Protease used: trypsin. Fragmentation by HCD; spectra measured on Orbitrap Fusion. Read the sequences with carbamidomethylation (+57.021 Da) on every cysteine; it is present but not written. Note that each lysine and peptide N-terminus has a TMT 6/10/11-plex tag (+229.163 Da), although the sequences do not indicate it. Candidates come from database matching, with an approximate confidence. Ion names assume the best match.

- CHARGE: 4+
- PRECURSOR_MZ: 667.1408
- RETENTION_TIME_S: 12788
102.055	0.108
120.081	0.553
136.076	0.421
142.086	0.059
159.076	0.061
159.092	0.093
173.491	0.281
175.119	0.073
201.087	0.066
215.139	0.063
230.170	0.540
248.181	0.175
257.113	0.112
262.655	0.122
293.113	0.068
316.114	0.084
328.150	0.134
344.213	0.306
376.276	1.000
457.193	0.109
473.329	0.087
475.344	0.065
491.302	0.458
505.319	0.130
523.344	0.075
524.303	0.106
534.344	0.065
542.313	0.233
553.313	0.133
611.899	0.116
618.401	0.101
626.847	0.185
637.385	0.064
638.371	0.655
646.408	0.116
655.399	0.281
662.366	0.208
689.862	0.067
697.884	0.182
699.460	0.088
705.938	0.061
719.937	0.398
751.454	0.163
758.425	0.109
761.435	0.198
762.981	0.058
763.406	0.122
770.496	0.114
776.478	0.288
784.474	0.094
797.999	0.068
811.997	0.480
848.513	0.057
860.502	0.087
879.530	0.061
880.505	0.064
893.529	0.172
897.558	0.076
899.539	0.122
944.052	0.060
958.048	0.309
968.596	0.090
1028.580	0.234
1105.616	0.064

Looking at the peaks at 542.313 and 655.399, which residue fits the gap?
A difference of 113.086 is observed; it matches leucine or isoleucine (L/I), residue mass 113.084.

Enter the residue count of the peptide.
17 residues long.

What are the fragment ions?
376.276 -> y1, 491.302 -> y2, 638.371 -> y3, 751.454 -> y4, 880.505 -> y5, 344.213 -> b1, 542.313 -> b3, 655.399 -> b4, 611.899 -> b7^2, 719.937 -> b9^2, 776.478 -> b10^2, 811.997 -> b11^2, 893.529 -> b12^2, 958.048 -> b13^2, 524.303 -> b3-H2O, 637.385 -> b4-H2O, 848.513 -> b6-NH3, 646.408 -> b8-H2O^2, 215.139 -> internal-TI, 293.113 -> internal-YE, 784.474 -> internal-PLKSE, 897.558 -> internal-PLKSEL, 102.055 -> imm. E, 120.081 -> imm. F, 136.076 -> imm. Y, 230.170 -> cleaved tag

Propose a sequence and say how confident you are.
1. NPTIPLKSELAYEIFDK	99%

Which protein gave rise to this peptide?
Myomesin 2 (MYOM2, A0A8D1E6J6), residues 1035 to 1051 (not unique: other genes encoding it, 1).

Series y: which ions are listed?
y1, y2, y3, y4 and y5.

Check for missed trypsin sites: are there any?
Missed cleavage count: 1; located after K7.